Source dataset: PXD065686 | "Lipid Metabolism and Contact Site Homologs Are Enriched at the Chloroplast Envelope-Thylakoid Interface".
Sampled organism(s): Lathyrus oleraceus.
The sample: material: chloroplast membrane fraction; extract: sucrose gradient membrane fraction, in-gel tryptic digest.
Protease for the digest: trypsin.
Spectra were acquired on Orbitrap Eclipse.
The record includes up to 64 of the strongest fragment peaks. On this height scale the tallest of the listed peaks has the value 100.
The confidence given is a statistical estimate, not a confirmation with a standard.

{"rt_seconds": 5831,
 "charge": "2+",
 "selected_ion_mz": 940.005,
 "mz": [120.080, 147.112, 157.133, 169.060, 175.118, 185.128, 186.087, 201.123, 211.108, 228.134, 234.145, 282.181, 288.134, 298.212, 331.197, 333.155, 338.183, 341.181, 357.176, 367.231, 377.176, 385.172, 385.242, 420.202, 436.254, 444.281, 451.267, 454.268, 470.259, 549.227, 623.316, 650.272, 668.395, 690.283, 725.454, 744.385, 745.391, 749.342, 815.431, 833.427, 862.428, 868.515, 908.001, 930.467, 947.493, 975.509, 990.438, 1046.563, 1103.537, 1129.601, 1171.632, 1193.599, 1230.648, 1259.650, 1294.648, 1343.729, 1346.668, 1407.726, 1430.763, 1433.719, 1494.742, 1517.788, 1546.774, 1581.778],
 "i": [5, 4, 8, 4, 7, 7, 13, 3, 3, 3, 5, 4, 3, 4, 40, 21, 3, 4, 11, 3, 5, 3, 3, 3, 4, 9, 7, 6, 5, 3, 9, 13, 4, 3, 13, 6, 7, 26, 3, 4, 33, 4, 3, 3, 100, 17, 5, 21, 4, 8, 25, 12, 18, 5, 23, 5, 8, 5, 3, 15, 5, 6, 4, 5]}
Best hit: AIISSLTM[Oxidation]VPNIGDIYR (confidence 99%)
Calculated monoisotopic mass: 1877.9921 Da; Explained intensity: 46%; Bond coverage: 12 of 16; Neutral mass: 1877.995 Da
Fragment matches: 175.118 y1 +R, 338.183 y2 +Y, 451.267 y3 +I, 623.316 y5 +GD, 947.493 y8 +PNI, 1046.563 y9 +V, 1193.599 y10 +M[Oxidation], 1294.648 y11 +T, 1407.726 y12 +L, 1494.742 y13 +S, 1581.778 y14 +S, 185.128 b2 +AI, 298.212 b3 +I, 385.242 b4 +S, 833.427 b8, 930.467 y8-17, 1129.601 y10-64, 1230.648 y11-64, 1343.729 y12-64, 1430.763 y13-64, 1517.788 y14-64, 367.231 b4-18, 454.268 b5-18, 668.395 b7-18, 815.431 b8-18, 868.515 b9-64, 157.133 a2, 908.001 parent-64^2